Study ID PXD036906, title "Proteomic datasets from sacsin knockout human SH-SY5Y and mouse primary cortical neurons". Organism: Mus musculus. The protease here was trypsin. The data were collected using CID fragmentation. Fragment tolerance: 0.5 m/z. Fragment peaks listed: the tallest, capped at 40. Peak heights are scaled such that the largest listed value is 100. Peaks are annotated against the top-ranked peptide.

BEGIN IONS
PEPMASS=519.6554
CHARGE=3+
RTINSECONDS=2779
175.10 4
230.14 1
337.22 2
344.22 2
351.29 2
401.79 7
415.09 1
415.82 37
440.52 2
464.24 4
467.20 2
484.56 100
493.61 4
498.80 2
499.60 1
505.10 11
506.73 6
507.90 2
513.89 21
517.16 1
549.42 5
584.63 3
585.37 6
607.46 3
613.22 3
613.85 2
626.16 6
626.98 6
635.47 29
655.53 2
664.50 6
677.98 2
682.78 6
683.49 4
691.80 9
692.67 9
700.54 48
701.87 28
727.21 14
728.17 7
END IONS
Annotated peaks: y1 (175.10), y7 (727.21), y9^2+ (607.46), b1 (344.22), b2^2+ (351.29), b3^2+ (415.82), b4^2+ (464.24), b6^2+ (549.42), b8^2+ (635.47), b9^2+ (691.80), p-18^3+ (513.89), y7 isotope (728.17)
What it could be: {"[TMT6plex]-NK[TMT6plex]EPLGATIR": 0.99}
PTMs: a TMT 6/10/11-plex tag on the N-terminus and a TMT 6/10/11-plex tag on K2
Calculated monoisotopic mass: 1555.9452 Da
Precursor error: -0.5 ppm
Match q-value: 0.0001